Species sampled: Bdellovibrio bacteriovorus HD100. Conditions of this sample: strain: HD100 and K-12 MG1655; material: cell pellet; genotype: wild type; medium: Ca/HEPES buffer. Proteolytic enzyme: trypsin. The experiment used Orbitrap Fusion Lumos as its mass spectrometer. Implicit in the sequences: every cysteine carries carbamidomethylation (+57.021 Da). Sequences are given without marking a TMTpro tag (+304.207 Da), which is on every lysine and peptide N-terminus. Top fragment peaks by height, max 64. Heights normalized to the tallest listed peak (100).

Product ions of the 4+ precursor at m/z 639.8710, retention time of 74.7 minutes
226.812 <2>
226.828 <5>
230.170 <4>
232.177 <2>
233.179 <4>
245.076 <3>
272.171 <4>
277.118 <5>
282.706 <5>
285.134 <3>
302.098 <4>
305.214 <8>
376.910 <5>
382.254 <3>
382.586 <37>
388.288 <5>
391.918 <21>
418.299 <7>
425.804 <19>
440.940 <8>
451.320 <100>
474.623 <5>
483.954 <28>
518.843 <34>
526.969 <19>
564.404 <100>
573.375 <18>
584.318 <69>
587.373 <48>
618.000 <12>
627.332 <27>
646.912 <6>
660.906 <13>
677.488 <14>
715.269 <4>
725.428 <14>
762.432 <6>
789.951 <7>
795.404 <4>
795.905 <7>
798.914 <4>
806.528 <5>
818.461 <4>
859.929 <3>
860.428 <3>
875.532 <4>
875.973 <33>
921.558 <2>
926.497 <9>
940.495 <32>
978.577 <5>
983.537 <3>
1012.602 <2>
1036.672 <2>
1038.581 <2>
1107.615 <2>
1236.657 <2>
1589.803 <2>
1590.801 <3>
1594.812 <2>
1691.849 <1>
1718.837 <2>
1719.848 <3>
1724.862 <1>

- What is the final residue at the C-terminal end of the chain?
  Lysine (K).

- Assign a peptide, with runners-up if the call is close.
  IKWHFEEGDEILK (99%)

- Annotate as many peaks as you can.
  245.076 = internal DE, 277.118 = internal FE, 282.706 = y2++, 285.134 = internal HF, 302.098 = internal EGD, 305.214 = tag ion, 391.918 = b4+++, 418.299 = b1, 425.804 = b2++, 440.940 = b5+++, 451.320 = y1, 483.954 = b6+++, 518.843 = b3++, 526.969 = b7+++, 564.404 = y2, 584.318 = b9+++, 587.373 = b4++, 627.332 = b10+++, 660.906 = b5++, 677.488 = y3, 725.428 = b6++, 789.951 = b7++, 806.528 = y4, 818.461 = b8++, 875.973 = b9++, 921.558 = y5, 940.495 = b10++, 978.577 = y6, 1036.672 = b3, 1107.615 = y7, 1236.657 = y8

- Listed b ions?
  b1, b2, b3, b4, b5, b6, b7, b8, b9 and b10.

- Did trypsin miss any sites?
  1 missed, following K2.

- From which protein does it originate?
  Probable nicotinate-nucleotide pyrophosphorylase [carboxylating] (nadC, Q6MJL3), residues 63 to 75.